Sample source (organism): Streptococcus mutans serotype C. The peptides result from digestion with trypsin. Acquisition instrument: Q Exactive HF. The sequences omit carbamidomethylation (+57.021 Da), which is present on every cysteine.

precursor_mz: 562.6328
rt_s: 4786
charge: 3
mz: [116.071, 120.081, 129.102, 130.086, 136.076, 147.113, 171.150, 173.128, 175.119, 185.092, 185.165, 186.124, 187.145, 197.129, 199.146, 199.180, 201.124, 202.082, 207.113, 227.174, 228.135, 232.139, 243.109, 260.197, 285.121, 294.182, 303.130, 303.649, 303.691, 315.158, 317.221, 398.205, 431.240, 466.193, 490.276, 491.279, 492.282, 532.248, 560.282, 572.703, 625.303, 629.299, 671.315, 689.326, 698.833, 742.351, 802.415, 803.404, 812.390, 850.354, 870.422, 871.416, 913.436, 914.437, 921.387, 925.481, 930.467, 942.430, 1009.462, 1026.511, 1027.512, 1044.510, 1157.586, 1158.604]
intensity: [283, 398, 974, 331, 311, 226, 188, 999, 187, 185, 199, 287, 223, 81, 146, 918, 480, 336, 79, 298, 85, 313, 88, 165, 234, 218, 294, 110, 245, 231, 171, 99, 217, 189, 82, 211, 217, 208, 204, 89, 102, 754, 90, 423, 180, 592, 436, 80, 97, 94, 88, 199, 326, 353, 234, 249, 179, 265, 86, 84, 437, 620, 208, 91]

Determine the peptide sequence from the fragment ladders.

A neutral mass of 1684.877 Da follows from the precursor at m/z 562.6328 with charge 3+.

y series from the C-terminal end, starting value H2O + H+ (19.018):
y1 147.113: +128.095 = K
y2 294.182: +147.069 = F
y3 431.240: +137.058 = H
y4 560.282: +129.042 = E
y5 689.326: +129.044 = E
y6 802.415: +113.089 = L/I
y7 930.467: +128.052 = Q
y8 1044.510: +114.043 = N
y9 1157.586: +113.076 = L/I
Spacing between the final y ion and MH+: 528.30 = residues left unassigned

Sequence with mass gaps: {528.30}LNQLEEHFK. Any L could be I.

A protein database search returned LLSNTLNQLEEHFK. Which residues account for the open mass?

528.30 Da is LLSNT, whose residues add up to 528.291.
Total: 1684.878 Da calculated, 1684.877 Da from the precursor.

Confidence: 99%
Annotated peaks:
- 120.081: Imm-F
- 129.102: y1-H2O
- 130.086: y1-NH3
- 147.113: y1
- 199.180: a2
- 227.174: b2
- 285.121: int. SNT-H2O
- 294.182: y2
- 303.130: int. SNT
- 431.240: y3
- 560.282: y4
- 671.315: y5-H2O
- 689.326: y5
- 802.415: y6
- 913.436: y7-NH3
- 914.437: y7-NH3 iso1
- 930.467: y7
- 1044.510: y8
- 1157.586: y9